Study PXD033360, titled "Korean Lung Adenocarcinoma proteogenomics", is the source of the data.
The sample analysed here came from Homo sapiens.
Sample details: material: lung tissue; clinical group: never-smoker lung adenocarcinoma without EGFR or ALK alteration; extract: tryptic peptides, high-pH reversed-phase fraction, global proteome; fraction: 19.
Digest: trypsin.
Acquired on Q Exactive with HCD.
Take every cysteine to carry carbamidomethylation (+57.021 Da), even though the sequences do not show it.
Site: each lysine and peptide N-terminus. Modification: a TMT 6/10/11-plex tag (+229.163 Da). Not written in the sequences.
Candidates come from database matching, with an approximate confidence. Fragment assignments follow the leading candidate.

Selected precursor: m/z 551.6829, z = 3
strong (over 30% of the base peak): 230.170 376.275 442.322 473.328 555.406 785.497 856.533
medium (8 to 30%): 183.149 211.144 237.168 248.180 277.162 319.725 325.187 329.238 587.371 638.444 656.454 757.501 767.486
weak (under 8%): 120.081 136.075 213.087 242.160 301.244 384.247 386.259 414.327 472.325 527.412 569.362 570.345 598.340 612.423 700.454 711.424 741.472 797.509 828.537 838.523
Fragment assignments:
* 183.149 = int(PL-28)
* 211.144 = int(PL)
* 230.170 = intact tag
* 237.168 = y2^2+
* 301.244 = a1
* 325.187 = int(PLN)
* 329.238 = b1
* 376.275 = y1
* 414.327 = a2
* 442.322 = b2
* 473.328 = y2
* 527.412 = a3
* 555.406 = b3
* 569.362 = y3-18
* 570.345 = y3-17
* 587.371 = y3
* 638.444 = b4-18
* 656.454 = b4
* 700.454 = y4
* 757.501 = a5
* 767.486 = b5-18
* 785.497 = b5
* 797.509 = y5
* 828.537 = a6
* 838.523 = b6-18
* 856.533 = b6
ID: VLLTEAPLNPK, 0.99
PTMs: only the fixed ones | Molecular formula: C71[13C]8H135N15[15N]2O20 | Explained intensity: 88% | Bonds covered: 10 of 10 | Termini: one end was not made by the enzyme | Order not shown by the fragments: none